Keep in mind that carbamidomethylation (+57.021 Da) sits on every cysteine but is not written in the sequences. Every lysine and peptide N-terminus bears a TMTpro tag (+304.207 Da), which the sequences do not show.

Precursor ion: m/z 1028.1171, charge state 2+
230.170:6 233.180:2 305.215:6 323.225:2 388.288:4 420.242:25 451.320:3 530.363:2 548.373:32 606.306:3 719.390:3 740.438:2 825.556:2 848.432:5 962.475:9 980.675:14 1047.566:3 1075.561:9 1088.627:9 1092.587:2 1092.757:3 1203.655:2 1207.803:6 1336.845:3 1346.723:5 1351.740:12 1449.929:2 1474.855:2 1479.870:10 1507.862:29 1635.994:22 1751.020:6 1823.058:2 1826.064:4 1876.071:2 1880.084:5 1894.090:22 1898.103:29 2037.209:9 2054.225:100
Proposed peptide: N(deam)GELENIKPK 0.99
Molecular formula: C73[13C]21H158N16[15N]6O27
Precursor error: +0.1 ppm
Protein's organism: Rattus norvegicus
Neutral mass: 2054.220 Da
Residues whose order the peaks leave open: G2-E3
Ion assignments: 305.215 -> cleaved tag, 420.242 -> b1, 451.320 -> y1, 530.363 -> y2-H2O, 548.373 -> y2, 606.306 -> b3, 719.390 -> b4, 848.432 -> b5, 962.475 -> b6, 980.675 -> y3, 1047.566 -> a7, 1075.561 -> b7, 1207.803 -> y5, 1336.845 -> y6, 1449.929 -> y7, 1479.870 -> a8, 1507.862 -> b8, 1635.994 -> y9

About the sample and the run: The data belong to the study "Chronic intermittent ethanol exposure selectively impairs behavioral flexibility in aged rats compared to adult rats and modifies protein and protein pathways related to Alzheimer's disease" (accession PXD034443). Biological source: Rattus norvegicus. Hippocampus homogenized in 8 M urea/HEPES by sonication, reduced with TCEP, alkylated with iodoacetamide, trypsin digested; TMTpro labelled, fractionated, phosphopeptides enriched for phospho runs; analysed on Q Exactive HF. Recorded for this sample: material: hippocampus; time: young adult (8 weeks old at start); tmt mix: ethanol gavage and water gavage rats; fraction: 1. The protein sample was treated with trypsin for digestion. Instrument used: Q Exactive HF.